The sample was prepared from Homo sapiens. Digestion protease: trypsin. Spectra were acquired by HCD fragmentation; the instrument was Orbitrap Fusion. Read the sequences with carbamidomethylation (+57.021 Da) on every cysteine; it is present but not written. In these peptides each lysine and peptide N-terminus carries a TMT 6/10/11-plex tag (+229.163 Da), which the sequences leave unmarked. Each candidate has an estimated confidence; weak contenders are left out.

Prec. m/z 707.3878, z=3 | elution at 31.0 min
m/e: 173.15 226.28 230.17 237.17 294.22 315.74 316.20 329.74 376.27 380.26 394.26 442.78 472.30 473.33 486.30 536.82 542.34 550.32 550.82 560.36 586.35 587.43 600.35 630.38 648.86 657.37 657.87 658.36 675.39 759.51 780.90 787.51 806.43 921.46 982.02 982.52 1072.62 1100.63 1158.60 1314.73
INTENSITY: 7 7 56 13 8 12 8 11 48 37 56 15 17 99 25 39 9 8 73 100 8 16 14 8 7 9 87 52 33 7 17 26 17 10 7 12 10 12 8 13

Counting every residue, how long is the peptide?
The peptide has 13 residues.

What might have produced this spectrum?
KAEPSEVDMN[Deamidated]SPK
ID confidence: 99%

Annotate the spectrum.
mz,ion
376.27,y1
473.33,y2
237.17,y2 2+
560.36,y3
675.39,y4
806.43,y5
921.46,y6
587.43,b1
294.22,b1 2+
329.74,b2 2+
787.51,b3
394.26,b3 2+
442.78,b4 2+
486.30,b5 2+
1100.63,b6
550.82,b6 2+
600.35,b7 2+
1314.73,b8
657.87,b8 2+
780.90,b10 2+
657.37,y4-H2O
658.36,y4-NH3
648.86,b8-H2O 2+
759.51,a3
230.17,whole tag

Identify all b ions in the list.
b1, b2, b3, b4, b5, b6, b7, b8 and b10.